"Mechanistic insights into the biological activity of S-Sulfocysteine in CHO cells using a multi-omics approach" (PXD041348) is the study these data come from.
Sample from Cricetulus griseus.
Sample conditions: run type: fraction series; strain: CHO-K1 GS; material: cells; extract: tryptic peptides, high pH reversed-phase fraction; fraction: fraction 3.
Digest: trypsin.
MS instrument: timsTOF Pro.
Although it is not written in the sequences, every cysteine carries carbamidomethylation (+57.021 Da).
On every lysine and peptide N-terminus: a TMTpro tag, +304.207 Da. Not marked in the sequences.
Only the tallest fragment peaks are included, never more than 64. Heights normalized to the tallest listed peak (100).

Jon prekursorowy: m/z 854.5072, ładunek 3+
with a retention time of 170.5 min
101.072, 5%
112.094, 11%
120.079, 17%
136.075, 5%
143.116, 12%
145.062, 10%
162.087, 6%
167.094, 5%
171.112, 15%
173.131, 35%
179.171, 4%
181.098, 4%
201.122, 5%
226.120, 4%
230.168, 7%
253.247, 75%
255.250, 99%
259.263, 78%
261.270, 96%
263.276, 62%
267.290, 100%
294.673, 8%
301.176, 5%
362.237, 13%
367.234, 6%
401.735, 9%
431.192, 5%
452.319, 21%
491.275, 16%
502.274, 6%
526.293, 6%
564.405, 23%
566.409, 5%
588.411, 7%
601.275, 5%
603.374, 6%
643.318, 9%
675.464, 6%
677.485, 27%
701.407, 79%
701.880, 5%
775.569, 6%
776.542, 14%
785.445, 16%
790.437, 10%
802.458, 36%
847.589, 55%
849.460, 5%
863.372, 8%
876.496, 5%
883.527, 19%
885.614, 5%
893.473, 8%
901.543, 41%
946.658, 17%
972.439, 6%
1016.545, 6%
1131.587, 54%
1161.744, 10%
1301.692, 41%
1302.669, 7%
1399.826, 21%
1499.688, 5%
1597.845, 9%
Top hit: GEPITVDDLGVSGAVAVLLK (0.99)
PTMs: only the fixed ones
Molecular formula: C103[13C]14H199N23[15N]4O35
Monoisotopic mass: 2560.4973 Da
Mass error: +1.0 ppm
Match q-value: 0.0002
Order not fixed by the main ion series: P3-I4, L9-G10, S12-A14, L19-K20
Assignments:
  362.237 b1
  491.275 b2
  564.405 y2
  677.485 y3
  701.407 b4
  776.542 y4
  802.458 b5
  847.589 y5
  883.527 b6-H2O
  901.543 b6
  946.658 y6
  1016.545 b7
  1131.587 b8
  1161.744 y9
  1301.692 b10
  1597.845 b14-H2O